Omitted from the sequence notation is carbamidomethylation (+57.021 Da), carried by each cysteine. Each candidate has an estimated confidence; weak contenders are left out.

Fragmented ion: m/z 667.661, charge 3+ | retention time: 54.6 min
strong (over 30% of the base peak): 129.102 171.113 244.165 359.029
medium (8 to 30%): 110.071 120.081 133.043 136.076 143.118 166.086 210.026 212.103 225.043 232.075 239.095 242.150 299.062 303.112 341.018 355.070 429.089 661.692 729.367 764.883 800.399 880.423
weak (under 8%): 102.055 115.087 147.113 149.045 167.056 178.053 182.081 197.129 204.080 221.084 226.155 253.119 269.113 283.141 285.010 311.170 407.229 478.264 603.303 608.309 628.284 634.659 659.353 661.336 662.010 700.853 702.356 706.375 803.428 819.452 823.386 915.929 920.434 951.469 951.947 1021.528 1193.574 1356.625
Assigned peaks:
y1	147.113
y2	244.165
y3	407.229
y4	478.264
y6	706.375
y7	819.452
y9	1021.528
y11++	608.309
y13++	700.853
y14++	729.367
y15++	764.883
y16++	800.399
y17++	880.423
y18++	915.929
b2	171.113
b3	242.150
y1-H2O	129.102
y2-H2O	226.155
a2	143.118
internal-AAC	303.112
immonium E	102.055
immonium H	110.071
immonium C(cam)	133.043
immonium Y	136.076
Sequences that fit:
#1 VAACAAGGQGHAMIVEAYPK [99%]
Share of listed intensity explained: 43%
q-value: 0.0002
Protein: Trifunctional enzyme subunit beta, mitochondrial (HADHB, P55084)

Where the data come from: This sample is of Homo sapiens origin. The sample: material: prefrontal cortex, sarkosyl-insoluble filament extract; clinical group: FTLD-TDP type C; extract: sarkosyl-insoluble, chymotrypsin digest; fraction: 4. The proteins were cleaved with chymotrypsin. Instrument and fragmentation method: Q Exactive Plus, HCD.